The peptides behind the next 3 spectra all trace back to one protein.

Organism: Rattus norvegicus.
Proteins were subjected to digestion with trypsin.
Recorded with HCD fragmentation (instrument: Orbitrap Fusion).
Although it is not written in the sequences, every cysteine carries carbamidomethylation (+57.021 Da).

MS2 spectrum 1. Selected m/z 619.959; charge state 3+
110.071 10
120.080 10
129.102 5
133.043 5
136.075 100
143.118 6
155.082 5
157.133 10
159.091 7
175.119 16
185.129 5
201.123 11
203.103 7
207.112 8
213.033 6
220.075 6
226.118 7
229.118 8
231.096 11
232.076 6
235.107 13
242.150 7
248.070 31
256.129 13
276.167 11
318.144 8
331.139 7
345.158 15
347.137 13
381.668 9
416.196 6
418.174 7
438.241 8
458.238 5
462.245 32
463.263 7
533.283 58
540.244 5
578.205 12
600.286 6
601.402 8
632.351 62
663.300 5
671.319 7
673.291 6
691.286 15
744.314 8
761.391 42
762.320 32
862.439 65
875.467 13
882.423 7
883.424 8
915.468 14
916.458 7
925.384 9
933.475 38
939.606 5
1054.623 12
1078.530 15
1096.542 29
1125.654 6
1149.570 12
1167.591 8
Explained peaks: 133.043 is imm. C(cam); 136.075 is imm. Y; 157.133 is LA-CO internal; 159.091 is imm. W; 175.119 is y1; 185.129 is LA internal; 201.123 is EV-CO internal; 203.103 is TE-CO internal; 207.112 is AY-CO internal; 220.075 is a2; 229.118 is EV internal; 231.096 is TE internal; 232.076 is AC internal; 235.107 is AY internal; 248.070 is b2; 276.167 is y2; 345.158 is ACL internal; 347.137 is b3; 416.196 is ACLA internal; 418.174 is b4; 458.238 is y8-H2O^2; 462.245 is y3; 533.283 is y4; 578.205 is b5; 632.351 is y5; 691.286 is b6; 744.314 is b7-H2O; 761.391 is y6; 762.320 is b7; 862.439 is y7; 915.468 is y8-H2O; 916.458 is y8-NH3; 925.384 is b8; 933.475 is y8; 1078.530 is y9-H2O; 1096.542 is y9; 1149.570 is y10-H2O
Sequence: SCVACLAYATEVAWTR, 0.99

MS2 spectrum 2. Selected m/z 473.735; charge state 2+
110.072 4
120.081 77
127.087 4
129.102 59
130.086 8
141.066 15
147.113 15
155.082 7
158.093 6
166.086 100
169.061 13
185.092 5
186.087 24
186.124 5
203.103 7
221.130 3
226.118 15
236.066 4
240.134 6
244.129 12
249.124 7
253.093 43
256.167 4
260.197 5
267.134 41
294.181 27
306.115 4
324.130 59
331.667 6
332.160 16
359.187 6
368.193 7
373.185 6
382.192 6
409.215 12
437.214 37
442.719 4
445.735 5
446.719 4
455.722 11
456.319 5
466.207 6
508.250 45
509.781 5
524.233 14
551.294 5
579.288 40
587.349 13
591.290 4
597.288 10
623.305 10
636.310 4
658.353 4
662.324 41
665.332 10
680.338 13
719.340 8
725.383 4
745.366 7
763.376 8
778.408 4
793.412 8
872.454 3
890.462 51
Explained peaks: 110.072 is imm. H; 120.081 is imm. F; 166.086 is y1; 185.092 is TT-H2O internal; 203.103 is TT internal; 226.118 is AAT-H2O internal; 244.129 is AAT internal; 249.124 is y2-H2O; 253.093 is b2; 256.167 is AIA internal; 267.134 is y2; 306.115 is b3-H2O; 324.130 is b3; 331.667 is b7-H2O^2; 382.192 is b8-H2O^2; 437.214 is b4; 508.250 is b5; 551.294 is a6; 579.288 is b6; 662.324 is b7-H2O; 680.338 is b7; 763.376 is b8-H2O
Sequence: DHAIAATTF, 0.99

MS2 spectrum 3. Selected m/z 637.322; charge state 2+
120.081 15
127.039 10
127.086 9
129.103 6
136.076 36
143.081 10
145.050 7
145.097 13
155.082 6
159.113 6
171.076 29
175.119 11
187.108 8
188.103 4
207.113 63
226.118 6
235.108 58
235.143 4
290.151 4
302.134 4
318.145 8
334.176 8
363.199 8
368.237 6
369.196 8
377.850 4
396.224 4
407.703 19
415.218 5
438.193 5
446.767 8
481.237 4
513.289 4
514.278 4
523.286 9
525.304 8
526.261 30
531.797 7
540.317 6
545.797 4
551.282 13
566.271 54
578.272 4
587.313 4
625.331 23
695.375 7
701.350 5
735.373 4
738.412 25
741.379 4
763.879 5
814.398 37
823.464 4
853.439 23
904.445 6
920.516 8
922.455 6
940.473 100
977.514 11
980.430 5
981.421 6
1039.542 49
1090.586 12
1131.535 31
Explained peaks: 136.076 is imm. Y; 159.113 is VS-CO internal; 175.119 is y1; 187.108 is VS internal; 207.113 is a2; 235.108 is b2; 302.134 is VSD internal; 334.176 is b3; 363.199 is y3; 415.218 is VSDL internal; 526.261 is y4; 625.331 is y5; 738.412 is y6; 853.439 is y7; 922.455 is y8-H2O; 940.473 is y8; 1039.542 is y9
Sequence: AYVSDLVYSTR, 0.99

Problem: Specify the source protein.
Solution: Myeloid-associated differentiation marker (Myadm, Q6VBQ5).

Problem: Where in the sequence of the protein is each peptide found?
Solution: DHAIAATTF (129-137), SCVACLAYATEVAWTR (138-153), AYVSDLVYSTR (302-312).

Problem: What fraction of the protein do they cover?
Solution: covered=36; length=318 residues; coverage=11%